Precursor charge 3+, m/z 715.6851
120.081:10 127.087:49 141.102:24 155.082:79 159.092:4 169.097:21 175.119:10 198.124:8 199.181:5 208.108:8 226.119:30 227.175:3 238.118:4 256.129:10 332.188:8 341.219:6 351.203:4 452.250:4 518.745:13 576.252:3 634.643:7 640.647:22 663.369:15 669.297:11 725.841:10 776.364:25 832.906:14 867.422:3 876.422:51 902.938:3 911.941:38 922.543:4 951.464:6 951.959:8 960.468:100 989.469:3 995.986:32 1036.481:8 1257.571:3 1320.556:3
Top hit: GPAPASLTLWDEEDFQGRR
Probability correct: 99%
Calculated mass: 2144.0287 Da; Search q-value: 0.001; From protein: Beta-crystallin A2 (CRYBA2, P26444); Location: 8-26; Organism: Bos taurus; Residues whose order the peaks leave open: G1-P2, W10-D11, E12-D14, F15-R18
Fragment matches: imm. F 120.081, a2 127.087, int. PA-CO 141.102, b2 155.082, imm. W 159.092, int. PA 169.097, y1 175.119, a3 198.124, b3-H2O 208.108, b3 226.119, int. PAS-H2O 238.118, int. PAS 256.129, y5++ 332.188, y8++ 518.745, y16+++ 640.647, y5 663.369, y10++ 669.297, y11++ 725.841, y12++ 776.364, y13++ 832.906, y14-H2O++ 867.422, y14++ 876.422, y15-H2O++ 902.938, y15++ 911.941, y16-H2O++ 951.464, y16-NH3++ 951.959, y16++ 960.468, y17++ 995.986, y8 1036.481, y10-NH3 1320.556

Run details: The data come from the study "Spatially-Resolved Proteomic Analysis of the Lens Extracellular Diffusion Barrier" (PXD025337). Sample species: Bos taurus. The study characterises proteins that may form the extracellular diffusion barrier in the bovine lens. Three regions of the lens cortex, defined by dye penetration, were isolated by laser capture microdissection. Soluble and insoluble protein fractions from each region were compared by quantitative proteomics. The protease used was trypsin. Instrument used: Q Exactive Plus. Fragmentation used: HCD.